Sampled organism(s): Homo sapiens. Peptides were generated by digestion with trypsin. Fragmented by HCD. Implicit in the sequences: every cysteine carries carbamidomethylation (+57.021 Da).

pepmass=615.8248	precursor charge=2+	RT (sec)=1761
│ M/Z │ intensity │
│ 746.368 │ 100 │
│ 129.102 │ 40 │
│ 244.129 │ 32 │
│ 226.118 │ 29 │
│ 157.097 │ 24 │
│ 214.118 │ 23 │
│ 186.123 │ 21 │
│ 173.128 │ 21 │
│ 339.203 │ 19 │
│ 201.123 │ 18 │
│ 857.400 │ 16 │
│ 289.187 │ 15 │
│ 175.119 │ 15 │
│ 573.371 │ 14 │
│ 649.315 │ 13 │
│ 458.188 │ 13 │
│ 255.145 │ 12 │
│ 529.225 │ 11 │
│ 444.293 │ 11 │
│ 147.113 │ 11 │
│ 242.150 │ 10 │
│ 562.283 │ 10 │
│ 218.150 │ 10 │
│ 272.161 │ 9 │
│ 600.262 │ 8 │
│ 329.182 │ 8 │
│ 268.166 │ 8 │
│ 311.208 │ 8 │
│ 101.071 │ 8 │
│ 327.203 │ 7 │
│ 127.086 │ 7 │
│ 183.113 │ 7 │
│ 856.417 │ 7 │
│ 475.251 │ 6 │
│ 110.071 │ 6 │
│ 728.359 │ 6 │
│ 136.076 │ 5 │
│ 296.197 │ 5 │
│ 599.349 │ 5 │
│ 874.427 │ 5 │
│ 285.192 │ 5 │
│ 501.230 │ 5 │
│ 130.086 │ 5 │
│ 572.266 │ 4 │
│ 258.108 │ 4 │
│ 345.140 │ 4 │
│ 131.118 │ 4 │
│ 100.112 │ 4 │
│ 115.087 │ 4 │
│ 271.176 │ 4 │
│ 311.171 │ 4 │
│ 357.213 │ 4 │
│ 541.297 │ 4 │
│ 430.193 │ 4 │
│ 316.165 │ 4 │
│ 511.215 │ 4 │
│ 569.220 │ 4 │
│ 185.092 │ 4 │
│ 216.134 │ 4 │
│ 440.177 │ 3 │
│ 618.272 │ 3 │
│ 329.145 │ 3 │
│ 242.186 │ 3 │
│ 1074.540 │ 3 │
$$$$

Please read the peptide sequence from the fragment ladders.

Precursor m/z = 615.8248, charge = 2+, neutral mass = 1229.635 Da.

y ladder from the C-terminus, baseline water + proton = 19.018:
y1 147.113: +128.095 = K
y2 218.150: +71.037 = A
y3 289.187: +71.037 = A
y 475.251: +186.064 = a gap, perhaps W, or A + D, or E + G
y 562.283: +87.032 = S
y 649.315: +87.032 = S
y 746.368: +97.053 = P
y 874.427: +128.059 = Q
y 1074.540: +200.113 = a gap, perhaps L/I + S, or T + V
Going from the last y ion to the whole peptide (MH+): 156.10 = a gap, perhaps R, or G + V

b ladder as read from the N-terminus, with a proton (1.007) as the base:
b 157.097: +156.090 = a gap, perhaps R, or G + V
b 244.129: +87.032 = S
b 357.213: +113.084 = L/I

Combined: [156.090]SLQPSS[186.064]AAK. These steps give only the mass of each gap. Mass does not tell L from I, so L stands for either.

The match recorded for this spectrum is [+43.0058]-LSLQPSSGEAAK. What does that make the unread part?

- [+43.0058]-L: calculated 156.090, observed 156.090
- GE: calculated 186.064, observed 186.064
Whole peptide: calculated 1229.625 Da, measured 1229.635.

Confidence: 0.99
Peak identities:
ion	m/z
immonium Q	101.071
a1	129.102
y1-NH3	130.086
y1	147.113
b1	157.097
int. PS	185.092
y2-NH3	201.123
a2	216.134
y2	218.150
b2-H2O	226.118
int. LQ	242.150
b2	244.129
int. GEA	258.108
y3-H2O	271.176
y3-NH3	272.161
y3	289.187
int. SLQ-H2O	311.171
int. PSSG	329.145
int. SLQ	329.182
b3-H2O	339.203
int. SGEA	345.140
b3	357.213
int. PSSGE	458.188
y5	475.251
int. PSSGEA	529.225
y6	562.283
y7	649.315
y8-H2O	728.359
y8	746.368
y9-H2O	856.417
y9-NH3	857.400
y9	874.427
y11	1074.540